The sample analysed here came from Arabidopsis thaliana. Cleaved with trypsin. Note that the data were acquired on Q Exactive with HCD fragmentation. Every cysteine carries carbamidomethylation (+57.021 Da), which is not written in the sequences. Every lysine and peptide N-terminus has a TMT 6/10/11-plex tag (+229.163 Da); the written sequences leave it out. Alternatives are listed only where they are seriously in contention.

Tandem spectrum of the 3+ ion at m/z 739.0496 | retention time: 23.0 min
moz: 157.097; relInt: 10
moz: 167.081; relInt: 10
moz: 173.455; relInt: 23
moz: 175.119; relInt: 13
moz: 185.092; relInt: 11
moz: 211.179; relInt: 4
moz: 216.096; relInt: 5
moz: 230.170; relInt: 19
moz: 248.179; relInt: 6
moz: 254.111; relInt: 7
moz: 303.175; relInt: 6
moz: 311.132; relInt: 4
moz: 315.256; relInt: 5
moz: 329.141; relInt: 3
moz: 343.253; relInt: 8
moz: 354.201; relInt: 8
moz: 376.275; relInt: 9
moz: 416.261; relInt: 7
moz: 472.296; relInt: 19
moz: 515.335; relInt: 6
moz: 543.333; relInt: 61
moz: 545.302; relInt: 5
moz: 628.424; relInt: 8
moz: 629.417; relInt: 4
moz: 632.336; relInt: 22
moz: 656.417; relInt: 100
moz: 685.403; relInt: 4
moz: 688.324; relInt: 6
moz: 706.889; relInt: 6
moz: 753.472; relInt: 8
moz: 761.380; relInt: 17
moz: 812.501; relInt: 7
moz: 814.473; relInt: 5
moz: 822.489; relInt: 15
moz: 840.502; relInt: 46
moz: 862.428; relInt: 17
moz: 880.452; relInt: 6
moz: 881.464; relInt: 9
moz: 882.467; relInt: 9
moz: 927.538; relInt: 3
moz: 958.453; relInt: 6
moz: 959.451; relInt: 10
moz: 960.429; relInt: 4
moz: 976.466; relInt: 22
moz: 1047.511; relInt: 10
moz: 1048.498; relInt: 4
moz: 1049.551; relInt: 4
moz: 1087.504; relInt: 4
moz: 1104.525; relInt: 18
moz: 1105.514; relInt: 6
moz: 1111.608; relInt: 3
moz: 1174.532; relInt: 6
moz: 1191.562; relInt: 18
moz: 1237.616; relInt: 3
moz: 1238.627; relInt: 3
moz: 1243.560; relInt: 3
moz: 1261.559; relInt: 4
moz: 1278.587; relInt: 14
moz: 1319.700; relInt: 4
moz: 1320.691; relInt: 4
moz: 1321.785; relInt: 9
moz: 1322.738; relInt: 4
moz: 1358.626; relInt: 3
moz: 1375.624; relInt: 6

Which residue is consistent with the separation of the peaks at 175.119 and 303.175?
Peak-to-peak difference 128.056; matches glutamine (Q), residue mass 128.059.

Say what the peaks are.
y1+ +R at 175.119; y2+ +Q at 303.175; y3+ +I at 416.261; y4+ +E at 545.302; y5+ +S at 632.336; y6+ +E at 761.380; y7+ +T at 862.428; y8+ +N at 976.466; y9+ +A at 1047.511; y10+ +G at 1104.525; y11+ +S at 1191.562; y12+ +S at 1278.587; y13+ +P at 1375.624; y13++ at 688.324; b1+ +I at 343.253; b2+ +E at 472.296; b3+ +A at 543.333; b4+ +L at 656.417; b5+ +P at 753.472; b6+ +S at 840.502; b9+ +PSS at 1111.608; y8-H2O+ at 958.453; y8-NH3+ at 959.451; y10-NH3+ at 1087.504; y11-NH3+ at 1174.532; y12-NH3+ at 1261.559; y13-NH3+ at 1358.626; b6-H2O+ at 822.489; a1+ at 315.256; a3+ at 515.335; a4+ at 628.424; a6+ at 812.501; int PS-CO at 157.097; int PS-H2O at 167.081; int PS at 185.092; int NT at 216.096; whole tag at 230.170

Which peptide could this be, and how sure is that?
#1 IEALPSPSSGANTESEIQR: very high

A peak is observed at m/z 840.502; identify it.
The ion b6+ gives the peak at m/z 840.502; it corresponds to the first 6 residues (IEALPS), charge 1+.

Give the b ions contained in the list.
b1, b2, b3, b4, b5, b6 and b9.